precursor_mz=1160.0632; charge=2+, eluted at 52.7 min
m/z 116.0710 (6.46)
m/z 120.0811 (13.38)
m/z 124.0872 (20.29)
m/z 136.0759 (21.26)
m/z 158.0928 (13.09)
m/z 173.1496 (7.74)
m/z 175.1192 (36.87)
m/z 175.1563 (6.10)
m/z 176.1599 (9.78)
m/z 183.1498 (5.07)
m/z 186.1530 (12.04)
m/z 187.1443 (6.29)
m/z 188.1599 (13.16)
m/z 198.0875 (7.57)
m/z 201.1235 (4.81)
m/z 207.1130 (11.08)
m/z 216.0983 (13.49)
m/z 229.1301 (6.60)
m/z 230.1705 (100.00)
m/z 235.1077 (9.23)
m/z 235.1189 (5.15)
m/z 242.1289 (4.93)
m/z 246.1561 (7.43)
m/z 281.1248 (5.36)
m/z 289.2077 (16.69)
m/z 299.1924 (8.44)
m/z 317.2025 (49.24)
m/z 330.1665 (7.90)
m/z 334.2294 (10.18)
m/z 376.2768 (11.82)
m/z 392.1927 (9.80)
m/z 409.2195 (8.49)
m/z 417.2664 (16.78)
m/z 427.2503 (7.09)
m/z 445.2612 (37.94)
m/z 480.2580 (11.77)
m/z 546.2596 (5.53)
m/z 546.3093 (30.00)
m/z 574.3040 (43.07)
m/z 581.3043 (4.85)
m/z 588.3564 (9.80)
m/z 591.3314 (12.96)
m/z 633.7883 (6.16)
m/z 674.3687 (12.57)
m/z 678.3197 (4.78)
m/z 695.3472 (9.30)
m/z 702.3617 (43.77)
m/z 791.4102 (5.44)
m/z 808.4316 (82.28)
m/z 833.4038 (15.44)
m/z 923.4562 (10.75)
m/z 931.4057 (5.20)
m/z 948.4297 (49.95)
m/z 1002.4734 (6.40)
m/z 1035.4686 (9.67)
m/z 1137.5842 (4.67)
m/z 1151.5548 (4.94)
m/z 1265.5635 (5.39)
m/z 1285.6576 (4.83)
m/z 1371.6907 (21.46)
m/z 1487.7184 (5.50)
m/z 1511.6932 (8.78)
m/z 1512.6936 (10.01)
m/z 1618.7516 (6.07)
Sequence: [TMT6plex]-SQEQMDSFTLDINTAYAR, confident, 99%
PTMs: a TMT 6/10/11-plex tag on the N-terminus
Molecular formula: C96[13C]4H156N25[15N]O35S
Calculated mass: 2318.1052 Da
Intensity explained: 80%
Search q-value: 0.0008
Protein match: MICOS complex subunit Mic60 (Immt, Q8CAQ8)
Protein's organism: Mus musculus
Peak annotations: 175.1192 = y1; 246.1561 = y2; 409.2195 = y3; 480.2580 = y4; 581.3043 = y5; 695.3472 = y6; 808.4316 = y7; 923.4562 = y8; 1137.5842 = y10; 1371.6907 = y12; 317.2025 = b1; 445.2612 = b2; 574.3040 = b3; 702.3617 = b4; 833.4038 = b5; 948.4297 = b6; 1035.4686 = b7; 1511.6932 = b11; 158.0928 = y1-NH3; 229.1301 = y2-NH3; 392.1927 = y3-NH3; 678.3197 = y6-NH3; 791.4102 = y7-NH3; 427.2503 = b2-H2O; 931.4057 = b6-NH3; 1265.5635 = b9-H2O; 289.2077 = a1; 417.2664 = a2; 546.3093 = a3; 674.3687 = a4; 1151.5548 = prec-NH3 2+; 198.0875 = NT-H2O internal; 207.1130 = SF-CO internal; 216.0983 = NT internal; 235.1077 = SF internal; 330.1665 = TLD internal; 120.0811 = immonium F; 136.0759 = immonium Y; 230.1705 = whole tag; 1512.6936 = b11 isotope

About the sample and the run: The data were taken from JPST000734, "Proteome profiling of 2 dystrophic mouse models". Sample origin: Mus musculus. Recorded for this sample: strain: C57BL/6 background; material: tibialis anterior muscle; health: mixed: healthy and Duchenne muscular dystrophy models; multiplexed genotypes: wild type, mdx, mdx52 (3 mice each); fraction: IEF fraction 14. Digest: trypsin. Data were collected with HCD fragmentation on Q Exactive.